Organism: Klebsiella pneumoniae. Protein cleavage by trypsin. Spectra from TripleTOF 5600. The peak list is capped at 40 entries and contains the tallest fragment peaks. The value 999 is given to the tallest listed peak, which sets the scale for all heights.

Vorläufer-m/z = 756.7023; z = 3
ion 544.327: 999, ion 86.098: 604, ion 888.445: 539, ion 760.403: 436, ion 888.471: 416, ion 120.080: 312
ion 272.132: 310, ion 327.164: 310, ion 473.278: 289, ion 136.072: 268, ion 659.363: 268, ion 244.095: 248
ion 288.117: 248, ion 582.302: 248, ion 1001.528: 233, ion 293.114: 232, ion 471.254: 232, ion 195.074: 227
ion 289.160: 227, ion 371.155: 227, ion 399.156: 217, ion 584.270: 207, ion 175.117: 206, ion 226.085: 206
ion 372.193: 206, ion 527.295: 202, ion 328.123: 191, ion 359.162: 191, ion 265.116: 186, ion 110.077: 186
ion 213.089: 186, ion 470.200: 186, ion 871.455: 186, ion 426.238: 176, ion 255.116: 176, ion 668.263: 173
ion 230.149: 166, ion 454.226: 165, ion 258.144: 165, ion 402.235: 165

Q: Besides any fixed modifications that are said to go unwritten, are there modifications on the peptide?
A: No, nothing to report.

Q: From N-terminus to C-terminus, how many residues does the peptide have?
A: The peptide has 20 residues.

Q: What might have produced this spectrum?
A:
#1 SGLNVENYENFIQTDAAINR	confident

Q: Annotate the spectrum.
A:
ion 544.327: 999 y5, ion 86.098: 604 L/I immonium, ion 888.445: 539 y8, ion 760.403: 436 y7, ion 888.471: 416 ?, ion 120.080: 312 F immonium
ion 272.132: 310 y2-NH3, ion 327.164: 310 ?, ion 473.278: 289 y4, ion 136.072: 268 Y immonium, ion 659.363: 268 ?, ion 244.095: 248 ?
ion 288.117: 248 internal TDA, ion 582.302: 248 ?, ion 1001.528: 233 y9, ion 293.114: 232 ?, ion 471.254: 232 b5, ion 195.074: 227 ?
ion 289.160: 227 y2, ion 371.155: 227 ?, ion 399.156: 217 ?, ion 584.270: 207 ?, ion 175.117: 206 y1, ion 226.085: 206 ?
ion 372.193: 206 b4, ion 527.295: 202 y5-NH3, ion 328.123: 191 ?, ion 359.162: 191 ?, ion 265.116: 186 ?, ion 110.077: 186 ?
ion 213.089: 186 ?, ion 470.200: 186 ?, ion 871.455: 186 ?, ion 426.238: 176 ?, ion 255.116: 176 ?, ion 668.263: 173 ?
ion 230.149: 166 a3, ion 454.226: 165 b5-NH3, ion 258.144: 165 b3, ion 402.235: 165 ?

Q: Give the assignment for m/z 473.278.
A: m/z 473.278 is assigned as y4, that is, the last 4 residues (AINR), charge 1+.

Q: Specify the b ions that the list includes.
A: b3, b4 and b5.

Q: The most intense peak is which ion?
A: Peak m/z 544.327 -> y5: the last 5 residues (AAINR), charge 1+.

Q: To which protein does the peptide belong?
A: peptidase Do (degP, A0AAW9U8Q6), residues 217 to 236 (not unique: other genes encoding it, 6).